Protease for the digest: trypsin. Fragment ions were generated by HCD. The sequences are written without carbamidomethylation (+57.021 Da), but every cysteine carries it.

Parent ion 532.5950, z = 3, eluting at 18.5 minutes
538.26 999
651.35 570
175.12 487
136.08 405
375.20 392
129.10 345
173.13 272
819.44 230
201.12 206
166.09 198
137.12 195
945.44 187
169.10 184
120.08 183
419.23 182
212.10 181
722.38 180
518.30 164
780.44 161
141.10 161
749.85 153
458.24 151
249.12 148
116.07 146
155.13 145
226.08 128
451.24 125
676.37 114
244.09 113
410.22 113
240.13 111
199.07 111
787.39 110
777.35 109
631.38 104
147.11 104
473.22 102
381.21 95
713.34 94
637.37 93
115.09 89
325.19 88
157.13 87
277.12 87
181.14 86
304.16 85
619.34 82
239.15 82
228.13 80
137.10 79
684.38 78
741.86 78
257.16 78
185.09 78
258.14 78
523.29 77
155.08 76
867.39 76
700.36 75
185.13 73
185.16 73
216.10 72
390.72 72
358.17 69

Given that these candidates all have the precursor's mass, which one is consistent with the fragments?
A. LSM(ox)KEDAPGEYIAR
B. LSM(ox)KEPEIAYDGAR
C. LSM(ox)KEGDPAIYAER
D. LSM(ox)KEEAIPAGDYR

Selected: C, LSM(ox)KEGDPAIYAER. Count of matched b and y ions: 6 for A, 3 for B, 12 for C and 3 for D.

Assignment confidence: 99%
Peak identities:
* 136.08 = Imm-Y
* 141.10 = int PA-CO
* 157.13 = int AI-CO
* 169.10 = int PA
* 173.13 = a2
* 175.12 = y1
* 185.13 = int AI
* 201.12 = b2
* 240.13 = int KE-H2O
* 258.14 = int KE
* 304.16 = y2
* 358.17 = y3-NH3
* 375.20 = y3
* 410.22 = y7++
* 419.23 = int AIYA
* 473.22 = b9++
* 538.26 = y4
* 651.35 = y5
* 713.34 = b7-CH4SO
* 722.38 = y6
* 777.35 = b7
* 819.44 = y7
* 945.44 = b9